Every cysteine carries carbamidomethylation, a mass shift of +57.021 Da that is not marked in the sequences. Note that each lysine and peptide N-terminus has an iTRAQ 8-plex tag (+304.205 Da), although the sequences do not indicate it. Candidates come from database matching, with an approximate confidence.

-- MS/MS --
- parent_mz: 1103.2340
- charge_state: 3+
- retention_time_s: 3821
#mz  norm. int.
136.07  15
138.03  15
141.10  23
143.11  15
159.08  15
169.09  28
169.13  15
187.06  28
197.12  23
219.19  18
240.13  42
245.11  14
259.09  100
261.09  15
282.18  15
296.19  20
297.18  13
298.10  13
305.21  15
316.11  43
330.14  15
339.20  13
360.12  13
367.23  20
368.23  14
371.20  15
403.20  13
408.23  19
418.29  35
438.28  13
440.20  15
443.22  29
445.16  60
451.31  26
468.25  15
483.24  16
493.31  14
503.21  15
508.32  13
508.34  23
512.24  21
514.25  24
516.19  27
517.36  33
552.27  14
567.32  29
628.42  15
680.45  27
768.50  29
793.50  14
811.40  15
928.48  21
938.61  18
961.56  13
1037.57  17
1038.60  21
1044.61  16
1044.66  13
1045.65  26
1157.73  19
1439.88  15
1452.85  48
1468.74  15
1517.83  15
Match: IVYIEDMNEGLESAPSAFVGLFLGK [0.90]
Mods: only the fixed ones
Formula: C138[13C]14H239N33[15N]2O44S
Calculated monoisotopic mass: 3306.7671 Da
Mass error: -26.3 ppm
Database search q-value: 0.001
Order not fixed by the main ion series: I1-V2, Y3-I4, E5-D6, M7-G10, L11-A14, P15-V19, G20-L21, F22-L23
Fragment annotation:
136.07 → Imm-Y
451.31 → y1
508.34 → y2
517.36 → b2
768.50 → y4
793.50 → b4
938.61 → y6
1037.57 → b6
1439.88 → y11
1468.74 → b10

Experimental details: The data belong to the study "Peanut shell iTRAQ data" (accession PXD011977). Origin (species): Arachis hypogaea. Sample conditions: run type: fraction series; material: shell; extract: high-pH reversed-phase peptide fraction; itraq channels: mixed treatment conditions. For digestion, trypsin was used. The instrument in this experiment was TripleTOF 5600.